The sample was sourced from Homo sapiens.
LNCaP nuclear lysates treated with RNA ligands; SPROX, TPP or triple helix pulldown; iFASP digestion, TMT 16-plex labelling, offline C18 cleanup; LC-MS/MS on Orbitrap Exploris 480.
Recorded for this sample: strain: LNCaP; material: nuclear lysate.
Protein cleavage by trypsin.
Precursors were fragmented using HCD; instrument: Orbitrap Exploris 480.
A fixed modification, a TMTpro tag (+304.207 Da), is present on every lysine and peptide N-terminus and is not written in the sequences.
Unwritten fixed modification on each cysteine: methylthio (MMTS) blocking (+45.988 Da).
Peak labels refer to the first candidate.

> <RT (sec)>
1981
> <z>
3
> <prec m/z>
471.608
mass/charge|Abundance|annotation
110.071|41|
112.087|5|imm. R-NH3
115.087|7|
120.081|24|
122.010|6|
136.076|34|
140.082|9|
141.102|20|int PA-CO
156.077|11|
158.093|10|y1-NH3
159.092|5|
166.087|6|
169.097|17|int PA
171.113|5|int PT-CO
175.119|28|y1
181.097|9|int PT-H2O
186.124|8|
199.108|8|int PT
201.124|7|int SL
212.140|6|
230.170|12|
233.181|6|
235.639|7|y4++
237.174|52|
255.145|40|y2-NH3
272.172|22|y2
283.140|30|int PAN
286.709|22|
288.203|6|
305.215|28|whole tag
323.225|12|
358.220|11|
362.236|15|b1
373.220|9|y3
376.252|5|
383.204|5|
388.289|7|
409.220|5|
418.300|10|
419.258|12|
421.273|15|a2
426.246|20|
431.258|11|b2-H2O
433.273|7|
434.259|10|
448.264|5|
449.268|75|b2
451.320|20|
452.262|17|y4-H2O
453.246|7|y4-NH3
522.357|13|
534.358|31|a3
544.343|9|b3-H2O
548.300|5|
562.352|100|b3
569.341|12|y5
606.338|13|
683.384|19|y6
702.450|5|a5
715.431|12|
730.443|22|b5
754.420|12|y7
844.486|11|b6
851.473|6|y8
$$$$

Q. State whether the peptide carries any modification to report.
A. Nope.

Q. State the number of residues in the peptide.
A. Its length is 11 residues.

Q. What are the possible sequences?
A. GSLPANVPTPR [secure]

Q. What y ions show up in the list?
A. y1, y2, y3, y4, y5, y6, y7 and y8.

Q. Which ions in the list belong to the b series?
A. b1, b2, b3, b5 and b6.